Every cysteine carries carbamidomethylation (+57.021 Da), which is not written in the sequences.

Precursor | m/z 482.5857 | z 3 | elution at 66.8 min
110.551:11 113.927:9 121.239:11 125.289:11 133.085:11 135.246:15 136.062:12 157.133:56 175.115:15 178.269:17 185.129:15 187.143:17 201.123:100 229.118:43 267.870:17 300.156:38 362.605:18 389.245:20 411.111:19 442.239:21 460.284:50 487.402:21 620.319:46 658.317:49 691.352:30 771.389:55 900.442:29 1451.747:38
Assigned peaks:
  389.245 y3
  460.284 y4
  620.319 y5
  691.352 y6
  185.129 b2
  300.156 b3
  157.133 a2
Sequences that fit: {"AIDLVDQACATIR": 0.99}
Mods: only the fixed ones; Elemental formula: C60H104N18O21S; Precursor error: +0.6 ppm; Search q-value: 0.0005; Species: Staphylococcus aureus; Residues the ladder does not order: A1-I2, L4-Q7, T11-R13

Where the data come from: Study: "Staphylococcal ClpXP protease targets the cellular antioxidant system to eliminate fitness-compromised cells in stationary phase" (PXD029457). The origin of the sample is Staphylococcus aureus. Enzyme used for proteolysis: trypsin. What were the spectra measured on? Orbitrap Fusion Lumos.